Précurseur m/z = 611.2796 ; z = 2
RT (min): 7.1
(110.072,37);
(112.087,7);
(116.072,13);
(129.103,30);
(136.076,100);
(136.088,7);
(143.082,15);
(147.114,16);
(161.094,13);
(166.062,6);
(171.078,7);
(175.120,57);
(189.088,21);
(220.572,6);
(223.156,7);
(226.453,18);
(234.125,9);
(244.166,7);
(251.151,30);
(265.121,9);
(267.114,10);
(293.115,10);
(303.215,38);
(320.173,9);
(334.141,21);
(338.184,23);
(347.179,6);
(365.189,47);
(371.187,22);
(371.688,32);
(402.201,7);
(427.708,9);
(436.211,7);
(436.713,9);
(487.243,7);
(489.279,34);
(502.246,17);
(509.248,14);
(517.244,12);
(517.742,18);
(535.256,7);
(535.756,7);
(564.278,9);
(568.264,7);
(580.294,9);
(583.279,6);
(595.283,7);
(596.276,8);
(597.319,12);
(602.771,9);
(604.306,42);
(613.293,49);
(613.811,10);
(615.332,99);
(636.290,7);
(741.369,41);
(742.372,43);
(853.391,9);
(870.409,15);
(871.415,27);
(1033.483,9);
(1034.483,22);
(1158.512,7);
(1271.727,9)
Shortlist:
#1 STYEHN[Deamidated]GEKR	very strong
Precursor mass error: +2.0 ppm; Explained intensity: 40%; Bond coverage: 7 of 9; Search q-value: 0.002; Residues the ladder does not order: S1-T2, G7-E8
Annotated peaks:
(110.072,37) [H immonium];
(112.087,7) [R-NH3 immonium];
(116.072,13) [?];
(129.103,30) [?];
(136.076,100) [Y immonium];
(136.088,7) [?];
(143.082,15) [?];
(147.114,16) [?];
(161.094,13) [a2+];
(166.062,6) [?];
(171.078,7) [b2-H2O+];
(175.120,57) [y1+];
(189.088,21) [b2+];
(220.572,6) [?];
(223.156,7) [?];
(226.453,18) [?];
(234.125,9) [?];
(244.166,7) [?];
(251.151,30) [?];
(265.121,9) [?];
(267.114,10) [?];
(293.115,10) [?];
(303.215,38) [y2+];
(320.173,9) [?];
(334.141,21) [b3-H2O+];
(338.184,23) [?];
(347.179,6) [?];
(365.189,47) [?];
(371.187,22) [y6++];
(371.688,32) [?];
(402.201,7) [?];
(427.708,9) [?];
(436.211,7) [?];
(436.713,9) [?];
(487.243,7) [?];
(489.279,34) [y4+];
(502.246,17) [?];
(509.248,14) [?];
(517.244,12) [y8++];
(517.742,18) [?];
(535.256,7) [?];
(535.756,7) [?];
(564.278,9) [?];
(568.264,7) [?];
(580.294,9) [?];
(583.279,6) [?];
(595.283,7) [?];
(596.276,8) [?];
(597.319,12) [?];
(602.771,9) [p-NH3++];
(604.306,42) [y5+];
(613.293,49) [?];
(613.811,10) [?];
(615.332,99) [?];
(636.290,7) [?];
(741.369,41) [y6+];
(742.372,43) [?];
(853.391,9) [y7-NH3+];
(870.409,15) [y7+];
(871.415,27) [?];
(1033.483,9) [y8+];
(1034.483,22) [?];
(1158.512,7) [?];
(1271.727,9) [?]

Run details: Digestion was done with trypsin. MS2 fragmentation method: HCD.